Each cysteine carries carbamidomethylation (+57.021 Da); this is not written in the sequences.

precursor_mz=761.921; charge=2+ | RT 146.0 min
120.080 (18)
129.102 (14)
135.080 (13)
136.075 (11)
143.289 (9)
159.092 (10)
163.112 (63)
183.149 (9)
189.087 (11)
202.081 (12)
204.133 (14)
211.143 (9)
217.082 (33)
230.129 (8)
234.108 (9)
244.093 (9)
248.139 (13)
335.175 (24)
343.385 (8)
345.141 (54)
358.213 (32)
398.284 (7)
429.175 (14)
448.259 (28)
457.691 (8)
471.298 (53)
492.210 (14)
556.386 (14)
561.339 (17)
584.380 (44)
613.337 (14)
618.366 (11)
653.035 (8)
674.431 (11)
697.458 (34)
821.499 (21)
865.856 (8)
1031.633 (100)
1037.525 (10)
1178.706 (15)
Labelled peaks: 120.080 Imm-F | 129.102 y1-H2O | 183.149 int. PL-CO | 189.087 a2 | 204.133 y2 | 211.143 int. PL | 217.082 b2 | 244.093 int. DQ | 335.175 y3 | 345.141 b3 | 358.213 int. FPL | 448.259 y4 | 471.298 int. PLFL | 492.210 b4 | 561.339 y5 | 584.380 int. PLFLI | 674.431 y6 | 821.499 y7 | 1031.633 y9 | 1178.706 y10
Sequence: TDQFPLFLIIMGK
Posterior probability: 99%
Also possible: none close
Mods: none | Chemical formula: C73H115N15O18S | Explained intensity: 65% | Backbone bonds with an ion: 9 of 12 | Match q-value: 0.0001 | Protein match: FAS-associated factor 1 (FAF1, Q9UNN5) | Location: 445-457 | Protein's organism: Homo sapiens | Stretches of unproven order: T1-D2, P5-L6, G12-K13

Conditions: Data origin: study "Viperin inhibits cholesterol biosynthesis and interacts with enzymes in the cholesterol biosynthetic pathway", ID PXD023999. Sampled organism(s): Homo sapiens. The sample: strain: HEK293T; material: cells; genotype: 3x-FLAG empty vector; treatment: anti-FLAG pull-down; extract: anti-FLAG immunoprecipitation. The proteins underwent trypsin digestion. Data were collected with HCD fragmentation on Orbitrap Fusion.